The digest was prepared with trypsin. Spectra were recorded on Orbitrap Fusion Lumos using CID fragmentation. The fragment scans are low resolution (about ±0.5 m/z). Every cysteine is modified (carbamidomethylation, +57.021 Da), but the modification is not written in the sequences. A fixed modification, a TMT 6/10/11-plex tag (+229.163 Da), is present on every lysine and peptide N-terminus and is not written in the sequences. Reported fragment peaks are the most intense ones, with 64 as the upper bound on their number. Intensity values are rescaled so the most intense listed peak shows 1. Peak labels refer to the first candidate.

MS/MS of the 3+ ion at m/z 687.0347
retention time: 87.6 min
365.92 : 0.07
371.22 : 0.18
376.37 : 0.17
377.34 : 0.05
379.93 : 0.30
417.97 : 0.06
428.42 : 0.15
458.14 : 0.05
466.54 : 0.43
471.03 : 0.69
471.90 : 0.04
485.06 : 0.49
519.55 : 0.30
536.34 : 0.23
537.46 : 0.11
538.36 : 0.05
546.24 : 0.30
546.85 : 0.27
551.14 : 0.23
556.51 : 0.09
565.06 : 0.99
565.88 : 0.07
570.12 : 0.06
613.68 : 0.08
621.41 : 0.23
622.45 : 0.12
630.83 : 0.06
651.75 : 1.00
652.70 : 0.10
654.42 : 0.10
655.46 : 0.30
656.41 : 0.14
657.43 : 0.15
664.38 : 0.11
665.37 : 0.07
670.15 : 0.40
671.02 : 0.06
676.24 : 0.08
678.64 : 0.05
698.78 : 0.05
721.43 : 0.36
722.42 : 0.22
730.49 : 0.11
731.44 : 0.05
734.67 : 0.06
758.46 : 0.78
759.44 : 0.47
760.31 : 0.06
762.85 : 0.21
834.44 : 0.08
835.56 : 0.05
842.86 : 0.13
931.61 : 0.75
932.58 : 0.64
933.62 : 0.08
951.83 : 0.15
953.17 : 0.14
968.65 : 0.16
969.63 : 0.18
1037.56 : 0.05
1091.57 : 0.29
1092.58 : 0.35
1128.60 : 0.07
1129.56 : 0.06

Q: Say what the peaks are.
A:
- y1 +K, 376.37
- y2 +C, 536.34
- y3 +Q, 664.38
- y4 +G, 721.43
- y5 +L, 834.44
- y5(2+), 417.97
- y6 +P, 931.61
- y6(2+), 466.54
- y7 +C, 1091.57
- y7(2+), 546.24
- y9(2+) +PI, 651.75
- b3 +DLY, 621.41
- b4 +H, 758.46
- b4(2+), 379.93
- b5(2+) +P, 428.42
- b6 +I, 968.65
- b6(2+), 485.06
- b7 +C, 1128.60
- b7(2+), 565.06
- b9(2+) +PL, 670.15
- b11(2+) +GQ, 762.85
- b12(2+) +C, 842.86
- a4, 730.49
- y1 M+1, 377.34
- y2 M+1, 537.46
- b3 M+1, 622.45
- y4 M+1, 722.42
- b4 M+1, 759.44
- y5 M+1, 835.56
- b7 M+1, 1129.56

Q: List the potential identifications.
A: DLYHPICPLGQCK (0.99)

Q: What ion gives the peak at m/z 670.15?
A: The ion b9(2+) accounts for m/z 670.15: the first 9 residues (DLYHPICPL), charge 2+.

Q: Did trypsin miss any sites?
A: Zero missed sites.